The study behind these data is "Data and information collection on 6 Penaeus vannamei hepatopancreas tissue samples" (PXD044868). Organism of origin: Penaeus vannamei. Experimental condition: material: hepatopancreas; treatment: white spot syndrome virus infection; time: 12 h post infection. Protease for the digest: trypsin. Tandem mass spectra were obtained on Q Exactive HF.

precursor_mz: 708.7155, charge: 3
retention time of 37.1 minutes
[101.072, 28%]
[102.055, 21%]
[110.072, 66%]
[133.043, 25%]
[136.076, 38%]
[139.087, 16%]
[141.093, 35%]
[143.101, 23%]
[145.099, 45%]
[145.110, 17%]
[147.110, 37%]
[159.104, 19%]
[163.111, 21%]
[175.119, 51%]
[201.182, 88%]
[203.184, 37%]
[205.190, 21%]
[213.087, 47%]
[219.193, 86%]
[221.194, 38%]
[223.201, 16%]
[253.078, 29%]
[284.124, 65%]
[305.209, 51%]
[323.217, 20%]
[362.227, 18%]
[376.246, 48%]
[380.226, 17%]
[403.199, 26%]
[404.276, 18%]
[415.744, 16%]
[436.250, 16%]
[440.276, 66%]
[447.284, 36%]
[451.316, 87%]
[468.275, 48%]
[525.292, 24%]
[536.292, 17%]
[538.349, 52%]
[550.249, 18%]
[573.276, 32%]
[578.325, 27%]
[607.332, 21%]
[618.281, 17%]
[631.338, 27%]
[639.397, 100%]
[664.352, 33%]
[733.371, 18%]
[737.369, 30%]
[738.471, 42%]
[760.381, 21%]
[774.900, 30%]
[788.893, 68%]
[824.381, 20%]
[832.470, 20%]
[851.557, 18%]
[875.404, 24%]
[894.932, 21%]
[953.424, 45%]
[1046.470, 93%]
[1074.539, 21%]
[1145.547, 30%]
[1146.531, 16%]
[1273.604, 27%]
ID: [iTRAQ8plex]-YYEDGNVQLVTSK[iTRAQ8plex] - 99%
Modifications: an iTRAQ 8-plex tag on the N-terminus and an iTRAQ 8-plex tag on K13 | Chemical formula: C81[13C]14H150N22[15N]2O30 | Calculated mass: 2123.1360 Da | Precursor mass error: -5.3 ppm | Intensity explained: 32% | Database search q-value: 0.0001 | Species: Penaeus vannamei | Peptide ends: one end was not made by the enzyme | Order not shown by the fragments: G5-N6
Fragment ions: 101.072: Imm-Q, 102.055: Imm-E, 136.076: Imm-Y, 440.276: a(1), 451.316: y(1), 468.275: b(1), 538.349: y(2), 631.338: b(2), 639.397: y(3), 738.471: y(4), 760.381: b(3), 851.557: y(5), 875.404: b(4), 1046.470: b(6), 1145.547: b(7), 1273.604: b(8)